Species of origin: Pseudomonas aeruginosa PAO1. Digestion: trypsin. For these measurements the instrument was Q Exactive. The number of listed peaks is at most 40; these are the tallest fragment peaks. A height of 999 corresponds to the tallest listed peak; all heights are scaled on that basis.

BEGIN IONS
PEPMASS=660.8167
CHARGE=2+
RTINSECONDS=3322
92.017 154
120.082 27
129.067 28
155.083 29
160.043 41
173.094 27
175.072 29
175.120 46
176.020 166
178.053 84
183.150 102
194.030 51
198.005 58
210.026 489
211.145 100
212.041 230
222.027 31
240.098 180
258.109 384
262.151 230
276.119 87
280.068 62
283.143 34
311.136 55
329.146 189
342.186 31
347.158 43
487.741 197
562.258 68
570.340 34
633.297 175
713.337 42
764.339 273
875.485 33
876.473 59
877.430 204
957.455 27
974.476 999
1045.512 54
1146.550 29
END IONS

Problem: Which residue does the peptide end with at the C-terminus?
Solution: R, arginine.

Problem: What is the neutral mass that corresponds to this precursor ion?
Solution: Applying (m/z − 1.00728) × 2 yields 1319.619 Da.

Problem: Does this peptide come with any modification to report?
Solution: No modification to report.

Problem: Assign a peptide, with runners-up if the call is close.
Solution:
1. SSTAPLMANADSR (0.99)

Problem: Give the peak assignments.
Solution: y9 (974.476); b3-H2O (258.109); y7 (764.339); y2 (262.151); y8 (877.430); y9(2+) (487.741); b4-H2O (329.146); y6 (633.297); internal-PL-CO (183.150); internal-PL (211.145); b3 (276.119); y5 (562.258); y10 (1045.512); y1 (175.120); b4 (347.158); internal-PLM (342.186); internal-TA-H2O (155.083); y11 (1146.550); b2 (175.072); internal-TA (173.094); y9-NH3 (957.455)